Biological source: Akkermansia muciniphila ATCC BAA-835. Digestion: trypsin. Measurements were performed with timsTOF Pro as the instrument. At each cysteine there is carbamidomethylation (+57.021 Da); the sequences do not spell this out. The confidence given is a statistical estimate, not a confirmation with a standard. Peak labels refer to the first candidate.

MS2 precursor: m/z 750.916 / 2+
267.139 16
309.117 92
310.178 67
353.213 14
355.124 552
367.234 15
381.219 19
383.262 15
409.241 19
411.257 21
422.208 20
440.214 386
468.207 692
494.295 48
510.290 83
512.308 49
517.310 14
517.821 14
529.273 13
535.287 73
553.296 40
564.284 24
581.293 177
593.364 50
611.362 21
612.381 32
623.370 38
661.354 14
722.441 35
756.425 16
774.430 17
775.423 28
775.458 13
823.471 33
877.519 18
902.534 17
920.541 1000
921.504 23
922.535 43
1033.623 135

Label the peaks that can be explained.
y8: 920.541
b5: 468.207
b4: 355.124
a5: 440.214
b6: 581.293
y9: 1033.623
y4: 510.290
y2: 310.178
int(PTVIT): 512.308
a6: 553.296
y5: 623.370
y6: 722.441
int(LPTV): 411.257
y3: 409.241
y8-H2O: 902.534
y9^2+: 517.310

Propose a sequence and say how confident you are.
[-17.0265]-QAGDLLPTVITVYK
Probability: 99%

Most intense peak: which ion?
It is y8 at m/z 920.541: the last 8 residues (PTVITVYK), charge 1+.